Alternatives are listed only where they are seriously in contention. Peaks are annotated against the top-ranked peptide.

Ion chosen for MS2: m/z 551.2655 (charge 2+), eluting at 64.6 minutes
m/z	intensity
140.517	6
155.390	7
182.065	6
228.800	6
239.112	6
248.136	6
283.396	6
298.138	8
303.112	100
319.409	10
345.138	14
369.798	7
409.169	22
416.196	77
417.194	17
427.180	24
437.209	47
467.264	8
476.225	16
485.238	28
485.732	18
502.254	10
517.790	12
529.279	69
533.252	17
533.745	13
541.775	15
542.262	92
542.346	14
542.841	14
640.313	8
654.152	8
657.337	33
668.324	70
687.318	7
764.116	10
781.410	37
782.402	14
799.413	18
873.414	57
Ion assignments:
303.112  y2
416.196  y3
529.279  y4
657.337  y5
873.414  y7
437.209  y7^2
799.413  b7
239.112  y2-CH4SO
640.313  y5-NH3
298.138  b3-H2O
427.180  b4-H2O
668.324  b6-H2O
781.410  b7-H2O
542.262  p-H2O^2
345.138  int. SEQ
Candidate: EVSEQILHM(ox)
How sure: 95%
Mods: oxidation on M9
Calculated mass: 1100.5172 Da
Bonds covered: 5 of 8
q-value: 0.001
Source protein: Capping protein, Arp2/3 and myosin-I linker protein 2 (CARMIL2, Q6F5E8)
Residues whose order the peaks leave open: E1-V2, S3-E4, H8-M9

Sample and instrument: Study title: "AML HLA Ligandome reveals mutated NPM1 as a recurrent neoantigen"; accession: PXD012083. Material from Homo sapiens was analysed. Experimental condition: material: peripheral blood mononuclear cells; clinical group: acute myeloid leukemia; extract: HLA-bound peptides (immunoprecipitation). The peptides were measured without protease digestion. The fragments were produced by CID.